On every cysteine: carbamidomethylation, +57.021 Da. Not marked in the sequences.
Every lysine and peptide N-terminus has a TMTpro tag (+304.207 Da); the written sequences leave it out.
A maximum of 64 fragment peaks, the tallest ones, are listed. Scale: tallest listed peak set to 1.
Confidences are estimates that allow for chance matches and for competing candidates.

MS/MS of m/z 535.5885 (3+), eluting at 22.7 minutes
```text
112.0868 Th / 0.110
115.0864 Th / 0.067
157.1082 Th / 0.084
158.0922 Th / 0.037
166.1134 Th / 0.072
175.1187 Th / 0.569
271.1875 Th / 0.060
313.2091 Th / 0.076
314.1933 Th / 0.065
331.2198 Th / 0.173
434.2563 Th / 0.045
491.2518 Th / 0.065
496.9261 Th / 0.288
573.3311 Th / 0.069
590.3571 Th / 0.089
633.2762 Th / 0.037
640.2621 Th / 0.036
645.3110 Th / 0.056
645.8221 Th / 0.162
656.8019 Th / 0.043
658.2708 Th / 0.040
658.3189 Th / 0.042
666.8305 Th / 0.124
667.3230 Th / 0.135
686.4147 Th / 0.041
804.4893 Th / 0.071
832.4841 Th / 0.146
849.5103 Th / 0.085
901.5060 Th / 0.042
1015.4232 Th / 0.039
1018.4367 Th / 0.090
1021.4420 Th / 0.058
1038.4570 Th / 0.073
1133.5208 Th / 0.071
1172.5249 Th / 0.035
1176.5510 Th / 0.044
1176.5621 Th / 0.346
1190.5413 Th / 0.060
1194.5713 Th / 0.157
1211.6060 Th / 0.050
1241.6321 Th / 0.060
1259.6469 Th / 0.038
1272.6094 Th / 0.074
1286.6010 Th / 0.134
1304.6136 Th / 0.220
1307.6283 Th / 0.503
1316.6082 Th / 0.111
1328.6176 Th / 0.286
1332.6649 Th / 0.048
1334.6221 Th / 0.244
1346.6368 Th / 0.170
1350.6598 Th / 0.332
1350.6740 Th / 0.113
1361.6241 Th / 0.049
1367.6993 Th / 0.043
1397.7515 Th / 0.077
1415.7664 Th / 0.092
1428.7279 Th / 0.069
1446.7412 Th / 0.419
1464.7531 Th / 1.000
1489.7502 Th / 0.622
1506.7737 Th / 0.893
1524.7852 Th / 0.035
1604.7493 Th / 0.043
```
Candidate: ERLES[Phospho]CDRR (99%)
PTMs: phosphorylation on S5; Formula: C54[13C]7H107N20[15N]2O24PS; Monoisotopic mass: 1603.7462 Da; Share of listed intensity explained: 23%; Bond coverage: 5 of 8; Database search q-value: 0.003; Species: Rattus norvegicus; Observed mass: 1603.744 Da; Residues the ladder does not order: L3-E4, S5-D7
Marked peaks: 175.1187 [y1 +R], 331.2198 [y2 +R], 166.1134 [y2^2], 434.2563 [b1 +E], 590.3571 [b2 +R], 832.4841 [b4 +LE], 157.1082 [y1-H2O], 158.0922 [y1-NH3], 313.2091 [y2-H2O], 314.1933 [y2-NH3], 573.3311 [b2-NH3], 686.4147 [b3-NH3], 901.5060 [b5-H3PO4], 1176.5621 [b7-H3PO4], 1332.6649 [b8-H3PO4], 666.8305 [b8-H3PO4^2], 804.4893 [a4], 1604.7493 [precursor], 112.0868 [imm R-NH3]

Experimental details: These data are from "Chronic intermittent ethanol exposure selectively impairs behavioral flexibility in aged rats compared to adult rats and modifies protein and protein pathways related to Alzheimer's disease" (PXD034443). The sample was obtained from Rattus norvegicus. The proteins were cleaved with trypsin. Instrument | Q Exactive HF.